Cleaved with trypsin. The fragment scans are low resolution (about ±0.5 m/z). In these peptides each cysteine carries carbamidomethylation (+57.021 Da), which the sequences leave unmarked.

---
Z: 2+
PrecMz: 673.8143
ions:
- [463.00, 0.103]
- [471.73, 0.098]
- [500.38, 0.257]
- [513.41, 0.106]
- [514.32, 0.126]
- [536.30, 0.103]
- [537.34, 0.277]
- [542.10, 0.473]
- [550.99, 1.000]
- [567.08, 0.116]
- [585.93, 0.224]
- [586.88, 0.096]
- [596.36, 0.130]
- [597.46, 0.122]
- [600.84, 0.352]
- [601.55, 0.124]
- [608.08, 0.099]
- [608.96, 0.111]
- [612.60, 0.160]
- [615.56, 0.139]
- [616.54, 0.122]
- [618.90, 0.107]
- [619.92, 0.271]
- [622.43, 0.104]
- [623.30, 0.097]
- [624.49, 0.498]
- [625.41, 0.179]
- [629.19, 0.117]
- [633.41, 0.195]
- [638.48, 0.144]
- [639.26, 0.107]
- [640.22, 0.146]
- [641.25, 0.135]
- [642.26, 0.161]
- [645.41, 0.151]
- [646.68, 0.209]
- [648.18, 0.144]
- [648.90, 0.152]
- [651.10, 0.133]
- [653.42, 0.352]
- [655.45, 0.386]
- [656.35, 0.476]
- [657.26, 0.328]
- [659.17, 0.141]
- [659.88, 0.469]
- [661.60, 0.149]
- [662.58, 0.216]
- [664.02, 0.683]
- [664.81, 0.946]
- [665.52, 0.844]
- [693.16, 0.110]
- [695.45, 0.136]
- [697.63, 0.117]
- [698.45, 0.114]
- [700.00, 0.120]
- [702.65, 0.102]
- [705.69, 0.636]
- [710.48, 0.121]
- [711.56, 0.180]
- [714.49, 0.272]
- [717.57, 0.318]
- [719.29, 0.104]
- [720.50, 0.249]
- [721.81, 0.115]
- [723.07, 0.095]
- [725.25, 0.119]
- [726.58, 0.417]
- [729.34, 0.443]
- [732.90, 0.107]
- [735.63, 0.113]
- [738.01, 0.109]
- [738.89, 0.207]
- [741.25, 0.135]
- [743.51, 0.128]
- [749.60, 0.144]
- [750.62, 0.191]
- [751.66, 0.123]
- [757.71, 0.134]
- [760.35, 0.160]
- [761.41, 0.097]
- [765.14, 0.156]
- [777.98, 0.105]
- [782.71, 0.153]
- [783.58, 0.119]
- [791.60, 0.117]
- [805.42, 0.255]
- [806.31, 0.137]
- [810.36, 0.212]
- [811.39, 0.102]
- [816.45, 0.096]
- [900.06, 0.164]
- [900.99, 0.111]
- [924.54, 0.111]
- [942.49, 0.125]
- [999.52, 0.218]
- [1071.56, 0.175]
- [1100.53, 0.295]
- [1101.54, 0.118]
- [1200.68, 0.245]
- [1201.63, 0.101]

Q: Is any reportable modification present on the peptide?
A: None to report.

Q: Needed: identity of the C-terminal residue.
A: Lysine, i.e. K.

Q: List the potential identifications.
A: VFTGHMHNFEK [confident, 99%]

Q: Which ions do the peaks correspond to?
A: y9++ at 550.99 | p-H2O++ at 664.81 | y10++ at 624.49 | b10++ at 600.84 | y9 at 1100.53 | y4 at 537.34 | y6 at 805.42 | y8 at 999.52 | b7 at 810.36 | b9 at 1071.56 | y6 iso1 at 806.31 | y7 at 942.49 | y9 iso1 at 1101.54 | b7 iso1 at 811.39